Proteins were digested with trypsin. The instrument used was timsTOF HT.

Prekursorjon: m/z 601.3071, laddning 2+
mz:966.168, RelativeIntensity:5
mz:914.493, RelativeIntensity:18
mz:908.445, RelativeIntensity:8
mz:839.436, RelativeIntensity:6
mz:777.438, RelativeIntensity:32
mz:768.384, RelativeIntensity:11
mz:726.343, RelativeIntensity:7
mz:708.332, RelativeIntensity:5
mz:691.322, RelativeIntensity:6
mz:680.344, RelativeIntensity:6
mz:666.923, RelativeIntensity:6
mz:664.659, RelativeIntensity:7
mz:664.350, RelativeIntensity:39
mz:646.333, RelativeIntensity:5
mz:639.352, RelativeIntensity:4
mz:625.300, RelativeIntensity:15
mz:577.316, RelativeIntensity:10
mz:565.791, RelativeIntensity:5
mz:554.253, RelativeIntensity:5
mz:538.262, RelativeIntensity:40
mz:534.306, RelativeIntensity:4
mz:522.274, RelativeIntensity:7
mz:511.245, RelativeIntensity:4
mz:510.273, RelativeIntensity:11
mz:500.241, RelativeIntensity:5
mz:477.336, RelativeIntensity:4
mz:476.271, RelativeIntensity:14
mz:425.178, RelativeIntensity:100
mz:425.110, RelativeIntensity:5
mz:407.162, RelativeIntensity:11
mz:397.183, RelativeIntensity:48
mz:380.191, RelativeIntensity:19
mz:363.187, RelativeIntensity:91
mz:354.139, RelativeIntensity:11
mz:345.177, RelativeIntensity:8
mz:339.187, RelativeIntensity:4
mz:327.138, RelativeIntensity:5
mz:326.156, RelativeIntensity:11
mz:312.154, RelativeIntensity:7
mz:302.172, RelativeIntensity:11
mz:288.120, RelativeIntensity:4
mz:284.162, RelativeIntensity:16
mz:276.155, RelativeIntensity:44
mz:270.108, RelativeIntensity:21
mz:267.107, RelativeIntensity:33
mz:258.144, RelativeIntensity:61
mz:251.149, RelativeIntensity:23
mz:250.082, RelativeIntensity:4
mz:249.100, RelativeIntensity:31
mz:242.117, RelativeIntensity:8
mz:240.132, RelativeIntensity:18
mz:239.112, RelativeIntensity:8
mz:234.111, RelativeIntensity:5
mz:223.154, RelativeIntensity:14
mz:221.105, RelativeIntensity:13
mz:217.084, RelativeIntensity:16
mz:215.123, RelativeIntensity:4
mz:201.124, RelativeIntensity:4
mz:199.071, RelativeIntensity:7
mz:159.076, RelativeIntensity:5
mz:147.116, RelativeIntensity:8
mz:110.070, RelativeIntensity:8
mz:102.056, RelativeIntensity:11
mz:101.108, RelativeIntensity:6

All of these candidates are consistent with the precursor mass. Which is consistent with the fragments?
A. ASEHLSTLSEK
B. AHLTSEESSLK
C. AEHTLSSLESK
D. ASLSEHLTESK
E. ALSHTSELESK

Candidate A. Compare the matched b and y ions: 17 for A, 3 for B, 6 for C, 8 for D and 7 for E.

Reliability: confident
What each peak is:
y1 +K 147.116
y2 +E 276.155
y3 +S 363.187
y4 +L 476.271
y5 +T 577.316
y6 +S 664.350
y7 +L 777.438
y8 +H 914.493
y9²⁺ +E 522.274
y10²⁺ +S 565.791
b2 +AS 159.076
b3 +E 288.120
b4 +H 425.178
b5 +L 538.262
b6 +S 625.300
b7 +T 726.343
b8 +L 839.436
y2-H2O 258.144
y3-H2O 345.177
y6-H2O 646.333
b3-H2O 270.108
b4-H2O 407.162
b7-H2O 708.332
b9-H2O 908.445
a4 397.183
int(SE-H2O) 199.071
int(LS) 201.124
int(SE) 217.084
int(HL-CO) 223.154
int(EH-H2O) 249.100
int(HL) 251.149
int(EH) 267.107
int(LST-H2O) 284.162
int(LST) 302.172
int(SEH) 354.139
int(EHL) 380.191
immonium K 101.108
immonium E 102.056
immonium H 110.070